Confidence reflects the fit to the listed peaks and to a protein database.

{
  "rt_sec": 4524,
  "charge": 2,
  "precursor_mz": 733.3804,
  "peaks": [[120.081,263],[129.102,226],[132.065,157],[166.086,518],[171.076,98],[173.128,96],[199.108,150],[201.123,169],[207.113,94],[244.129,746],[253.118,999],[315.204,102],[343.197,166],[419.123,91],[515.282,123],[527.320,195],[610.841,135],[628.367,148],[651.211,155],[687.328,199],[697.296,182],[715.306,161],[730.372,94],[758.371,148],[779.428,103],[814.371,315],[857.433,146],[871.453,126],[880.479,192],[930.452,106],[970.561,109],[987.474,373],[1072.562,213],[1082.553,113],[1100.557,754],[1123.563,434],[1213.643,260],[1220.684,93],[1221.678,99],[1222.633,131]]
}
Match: SGVVDQTKDGLISF
Confidence in the match: 0.99
Mods: none
Monoisotopic mass: 1464.7460 Da
Share of listed intensity explained: 66%
Identified fragments: y1 at 166.086, y2 at 253.118, y7 at 779.428, y8 at 880.479, y10 at 1123.563, y11 at 1222.633, b3 at 244.129, b4 at 343.197, b7 at 687.328, b9 at 930.452, b10 at 987.474, b11 at 1100.557, b12 at 1213.643, b11-H2O at 1082.553, a4 at 315.204, a11 at 1072.562, IS-CO internal at 173.128, IS internal at 201.123, imm F at 120.081

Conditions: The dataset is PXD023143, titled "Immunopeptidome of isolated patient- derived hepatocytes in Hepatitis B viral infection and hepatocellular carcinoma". Sample: Homo sapiens. Experimental condition: extract: HLA-I bound peptides (immunoprecipitation). Was there a digestion step? No, the peptides were measured without protease treatment. Instrument: Orbitrap Fusion Lumos (fragmentation by HCD).